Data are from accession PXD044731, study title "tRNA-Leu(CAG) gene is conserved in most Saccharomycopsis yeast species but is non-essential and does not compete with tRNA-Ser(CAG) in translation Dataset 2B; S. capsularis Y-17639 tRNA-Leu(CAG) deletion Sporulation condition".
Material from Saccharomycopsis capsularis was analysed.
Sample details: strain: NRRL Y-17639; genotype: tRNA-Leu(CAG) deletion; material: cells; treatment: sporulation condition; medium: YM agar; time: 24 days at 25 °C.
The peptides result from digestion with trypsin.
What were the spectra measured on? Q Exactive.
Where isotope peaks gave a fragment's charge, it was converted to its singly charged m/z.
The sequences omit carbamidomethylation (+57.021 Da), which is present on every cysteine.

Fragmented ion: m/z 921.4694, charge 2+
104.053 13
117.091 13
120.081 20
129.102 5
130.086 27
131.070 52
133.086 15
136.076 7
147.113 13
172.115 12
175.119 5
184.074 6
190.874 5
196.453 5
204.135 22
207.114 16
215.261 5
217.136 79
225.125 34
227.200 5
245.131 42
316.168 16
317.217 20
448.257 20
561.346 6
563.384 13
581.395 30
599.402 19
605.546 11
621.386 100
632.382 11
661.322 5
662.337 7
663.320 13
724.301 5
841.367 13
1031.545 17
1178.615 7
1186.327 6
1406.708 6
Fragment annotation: {"104.053": "immonium M", "120.081": "immonium F", "129.102": "y_1-H2O", "130.086": "y_1-NH3", "147.113": "y_1", "204.135": "y_2", "217.136": "a_2", "245.131": "b_2", "316.168": "b_3", "317.217": "y_3", "448.257": "y_4", "561.346": "y_5", "632.382": "y_6", "1031.545": "y_10", "1178.615": "y_11"}
Putative peptide: MLASNFFAQAEALMLGK, 0.99
PTMs: none; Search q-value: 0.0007; Source protein: Glucose-6-phosphate isomerase (DASC09_046100, A0AAV5QQR8); Stretches of unproven order: M1-L2, S4-F6, A8-E11